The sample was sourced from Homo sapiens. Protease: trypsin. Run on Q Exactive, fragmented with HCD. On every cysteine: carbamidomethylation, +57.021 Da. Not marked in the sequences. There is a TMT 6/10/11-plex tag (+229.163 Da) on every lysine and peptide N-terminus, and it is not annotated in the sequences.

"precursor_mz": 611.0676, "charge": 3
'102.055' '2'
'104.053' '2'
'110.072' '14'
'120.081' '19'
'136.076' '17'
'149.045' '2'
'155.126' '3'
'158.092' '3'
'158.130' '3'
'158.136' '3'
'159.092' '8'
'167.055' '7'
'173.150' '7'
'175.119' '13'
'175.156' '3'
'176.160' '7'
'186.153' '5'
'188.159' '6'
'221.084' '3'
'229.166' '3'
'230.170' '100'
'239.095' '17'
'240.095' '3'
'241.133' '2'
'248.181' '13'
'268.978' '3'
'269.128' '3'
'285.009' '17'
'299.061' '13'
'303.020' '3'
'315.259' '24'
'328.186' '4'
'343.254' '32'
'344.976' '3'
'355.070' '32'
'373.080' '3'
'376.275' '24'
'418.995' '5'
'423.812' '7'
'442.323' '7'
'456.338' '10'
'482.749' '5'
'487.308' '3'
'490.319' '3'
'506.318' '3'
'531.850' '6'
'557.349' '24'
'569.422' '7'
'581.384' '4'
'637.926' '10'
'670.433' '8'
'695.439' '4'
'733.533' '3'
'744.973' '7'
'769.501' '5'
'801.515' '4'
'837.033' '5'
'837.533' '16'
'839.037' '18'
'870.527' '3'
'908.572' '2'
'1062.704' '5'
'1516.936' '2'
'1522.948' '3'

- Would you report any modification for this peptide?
  No modification to report.

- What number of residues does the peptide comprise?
  10 residues in total.

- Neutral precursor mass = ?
  M = (m/z − 1.00728) × 3 = 1830.181 Da.

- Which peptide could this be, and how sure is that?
  IVDLVSELKK [0.99]

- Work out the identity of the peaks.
  * 230.170 = cleaved tag
* 343.254 = b1
* 557.349 = b3
* 376.275 = y1
* 315.259 = a1
* 637.926 = y7²⁺
* 670.433 = b4
* 442.323 = b2
* 423.812 = y3²⁺
* 744.973 = y9²⁺
* 531.850 = y5²⁺
* 769.501 = b5
* 695.439 = y8²⁺
* 328.186 = internal VDL
* 581.384 = y6²⁺
* 733.533 = y2
* 102.055 = imm E

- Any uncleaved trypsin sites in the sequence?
  Missed cleavages: 1; C-terminal to K9.